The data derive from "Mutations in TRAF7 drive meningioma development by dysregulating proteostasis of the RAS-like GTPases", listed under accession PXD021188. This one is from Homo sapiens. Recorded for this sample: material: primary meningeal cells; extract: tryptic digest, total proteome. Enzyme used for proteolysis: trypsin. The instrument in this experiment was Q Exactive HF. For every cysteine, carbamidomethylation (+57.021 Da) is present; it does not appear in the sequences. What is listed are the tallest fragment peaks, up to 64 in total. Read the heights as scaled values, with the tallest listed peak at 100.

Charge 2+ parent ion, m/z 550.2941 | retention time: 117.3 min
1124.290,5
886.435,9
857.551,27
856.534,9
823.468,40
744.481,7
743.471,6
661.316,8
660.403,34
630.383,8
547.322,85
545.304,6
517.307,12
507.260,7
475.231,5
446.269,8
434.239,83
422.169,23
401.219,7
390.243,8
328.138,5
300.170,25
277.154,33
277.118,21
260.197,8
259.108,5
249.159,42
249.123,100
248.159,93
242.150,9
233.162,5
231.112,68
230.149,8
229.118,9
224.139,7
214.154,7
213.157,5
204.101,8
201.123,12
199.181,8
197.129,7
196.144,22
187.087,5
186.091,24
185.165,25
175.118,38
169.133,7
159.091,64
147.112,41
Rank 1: EFYILWTK (99%)
Share of listed intensity explained: 63% | Cleavages seen: 6 of 7 | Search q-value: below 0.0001 | Taxon: Homo sapiens | Order not shown by the fragments: E1-F2
Annotation: {"147.11": "y1+", "159.09": "imm(W)", "230.15": "y2-H2O+", "248.16": "y2+", "249.12": "a2+", "249.16": "internal-YI-CO", "259.11": "b2-H2O+", "277.12": "b2+", "277.15": "internal-YI", "300.17": "internal-LW", "401.22": "internal-LWT", "422.17": "b3-H2O+", "434.24": "y3+", "547.32": "y4+", "660.40": "y5+", "823.47": "y6+"}